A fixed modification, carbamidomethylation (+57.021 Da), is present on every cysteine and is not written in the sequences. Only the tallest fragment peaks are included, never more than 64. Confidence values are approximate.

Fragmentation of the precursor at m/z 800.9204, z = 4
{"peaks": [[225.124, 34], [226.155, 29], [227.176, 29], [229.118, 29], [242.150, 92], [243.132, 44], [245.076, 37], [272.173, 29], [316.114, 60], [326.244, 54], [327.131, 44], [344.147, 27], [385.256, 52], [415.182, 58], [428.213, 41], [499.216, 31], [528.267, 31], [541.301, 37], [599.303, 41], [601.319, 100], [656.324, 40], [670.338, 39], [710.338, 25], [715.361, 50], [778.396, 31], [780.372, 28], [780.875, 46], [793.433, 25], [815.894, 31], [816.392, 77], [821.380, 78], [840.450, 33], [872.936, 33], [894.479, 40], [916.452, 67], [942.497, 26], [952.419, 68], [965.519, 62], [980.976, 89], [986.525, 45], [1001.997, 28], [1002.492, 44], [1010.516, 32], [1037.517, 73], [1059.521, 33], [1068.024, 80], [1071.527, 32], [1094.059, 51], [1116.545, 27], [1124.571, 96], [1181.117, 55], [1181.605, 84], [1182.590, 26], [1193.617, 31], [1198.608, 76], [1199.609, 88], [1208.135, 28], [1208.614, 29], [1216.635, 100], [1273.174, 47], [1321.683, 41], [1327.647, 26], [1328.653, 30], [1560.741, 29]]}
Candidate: IQADEVIAILDQEQQGKHELNINPKDEL, good, 90%
Chemical formula: C138H226N38O49
Theoretical neutral mass: 3199.6361 Da
Precursor error: +5.1 ppm
Bonds covered: 12 of 27
Protein match: Prolyl 3-hydroxylase 2 (P3H2, Q8IVL5)
Taxon: Homo sapiens
Residues the ladder does not order: I1-Q2, A3-D4, E5-V6, Q12-K17, H18-L20, N21-I22, P24-L28
Peak annotations: b2-NH3 = 225.124 | b2 = 242.150 | y2-H2O = 243.132 | internal ADE = 316.114 | internal DEV = 344.147 | internal ADEV = 415.182 | b4 = 428.213 | y5 = 601.319 | b6 = 656.324 | y6 = 715.361 | b8 = 840.450 | y8 = 942.497 | y17-NH3^2 = 1001.997 | y17-NH3^2+i = 1002.492 | y17^2 = 1010.516 | y18-NH3^2 = 1059.521 | y18^2 = 1068.024 | y19^2 = 1124.571 | y20^2 = 1181.117 | y21-NH3^2 = 1208.135 | y21^2 = 1216.635 | y22^2 = 1273.174 | y11 = 1321.683

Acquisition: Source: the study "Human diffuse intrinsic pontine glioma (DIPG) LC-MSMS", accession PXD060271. Organism(s): Homo sapiens. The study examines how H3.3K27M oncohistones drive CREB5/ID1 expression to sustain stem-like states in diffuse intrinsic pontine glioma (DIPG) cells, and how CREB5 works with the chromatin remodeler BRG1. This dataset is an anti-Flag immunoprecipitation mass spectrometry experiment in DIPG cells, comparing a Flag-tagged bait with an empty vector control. Sample details: material: cells; extract: anti-Flag immunoprecipitation. Proteolysis: trypsin. Spectra were acquired by HCD fragmentation; the instrument was Q Exactive HF.